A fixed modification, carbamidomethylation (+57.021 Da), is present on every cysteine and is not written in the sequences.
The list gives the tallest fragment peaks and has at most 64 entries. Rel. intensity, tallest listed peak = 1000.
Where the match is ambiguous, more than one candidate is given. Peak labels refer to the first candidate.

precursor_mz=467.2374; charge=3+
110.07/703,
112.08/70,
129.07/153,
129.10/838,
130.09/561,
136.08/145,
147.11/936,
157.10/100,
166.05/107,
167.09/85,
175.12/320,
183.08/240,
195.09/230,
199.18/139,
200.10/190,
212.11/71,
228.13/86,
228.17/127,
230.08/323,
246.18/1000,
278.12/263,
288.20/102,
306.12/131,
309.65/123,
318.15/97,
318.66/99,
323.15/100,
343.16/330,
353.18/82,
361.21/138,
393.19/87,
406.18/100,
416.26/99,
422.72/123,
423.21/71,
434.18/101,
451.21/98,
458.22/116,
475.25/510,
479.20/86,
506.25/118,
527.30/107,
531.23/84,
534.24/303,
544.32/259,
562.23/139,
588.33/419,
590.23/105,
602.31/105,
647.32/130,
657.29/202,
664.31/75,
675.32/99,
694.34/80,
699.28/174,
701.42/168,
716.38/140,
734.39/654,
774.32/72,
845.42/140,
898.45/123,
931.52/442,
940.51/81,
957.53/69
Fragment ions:
147.11  y1
246.18  y2
361.21  y3
475.25  y4
588.33  y5
701.42  y6
957.53  y8
699.28  b6
129.10  y1-H2O
130.09  y1-NH3
228.17  y2-H2O
458.22  y4-NH3
940.51  y8-NH3
323.15  internal GHQ
343.16  internal IND
451.21  internal GHQQ
110.07  Imm-H
Candidates, best first: {"M[Oxidation]TGHQQLINDVK": "99%"}
Modifications: oxidation on M1
Chemical formula: C58H98N18O20S
Precursor error: -1.6 ppm
Backbone bonds with an ion: 7 of 11
Order not fixed by the main ion series: M1-H4

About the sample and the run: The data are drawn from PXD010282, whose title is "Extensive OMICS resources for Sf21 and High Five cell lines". Organisms in this study: Spodoptera frugiperda and Trichoplusia ni. Sample details: strain: Sf21; material: cells; extract: tryptic peptides, high pH reversed-phase prefractionated; method: MaxQuant Andromeda peak list, HCD FTMS. Proteins were subjected to digestion with trypsin. The peak lists were processed by MaxQuant, which moves fragments of known charge to their 1+ m/z.